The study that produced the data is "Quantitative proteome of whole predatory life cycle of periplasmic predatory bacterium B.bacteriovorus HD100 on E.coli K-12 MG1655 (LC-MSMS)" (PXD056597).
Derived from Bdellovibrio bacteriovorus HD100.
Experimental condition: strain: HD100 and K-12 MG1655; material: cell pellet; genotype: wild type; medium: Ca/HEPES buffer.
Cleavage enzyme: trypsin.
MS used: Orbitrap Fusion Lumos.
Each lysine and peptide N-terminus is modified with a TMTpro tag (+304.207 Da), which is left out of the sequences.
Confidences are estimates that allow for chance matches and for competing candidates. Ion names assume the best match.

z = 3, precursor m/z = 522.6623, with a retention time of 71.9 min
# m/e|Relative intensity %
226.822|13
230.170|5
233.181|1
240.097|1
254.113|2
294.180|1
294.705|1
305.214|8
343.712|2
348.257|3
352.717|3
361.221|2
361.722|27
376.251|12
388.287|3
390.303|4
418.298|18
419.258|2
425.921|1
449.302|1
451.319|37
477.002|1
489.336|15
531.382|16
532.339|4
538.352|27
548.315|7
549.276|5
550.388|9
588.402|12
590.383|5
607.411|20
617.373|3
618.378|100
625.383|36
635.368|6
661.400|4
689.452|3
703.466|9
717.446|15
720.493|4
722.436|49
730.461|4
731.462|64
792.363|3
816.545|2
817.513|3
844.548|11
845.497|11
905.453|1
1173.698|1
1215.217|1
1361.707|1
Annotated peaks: 305.214 (cleaved tag), 348.257 (a1), 352.717 (y4-H2O^2), 361.722 (y4^2), 376.251 (b1), 451.319 (y1), 489.336 (b2), 538.352 (y2), 590.383 (a3), 618.378 (b3), 625.383 (y3), 703.466 (a4), 722.436 (y4), 731.462 (b4), 816.545 (a5), 817.513 (y5-H2O), 844.548 (b5), 1173.698 (y8-NH3)
Peptide candidates:
1. ALEIIPSSK [99%]
Modified residues: only the fixed ones
Molecular formula: C59[13C]14H126N12[15N]4O20
Calculated monoisotopic mass: 1564.9685 Da
Precursor error: -2.2 ppm
Matched intensity: 69%
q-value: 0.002
Protein match: Uncharacterized protein (Bd2792, Q6MJI5)
Measured neutral mass: 1564.965 Da
Likely co-fragmented peptide: IIGEQLGVK, charge 3, m/z 522.34; its peaks: 531.382 (b2), 550.388 (y2), 588.402 (b3), 607.411 (y3), 717.446 (b4), 720.493 (y4)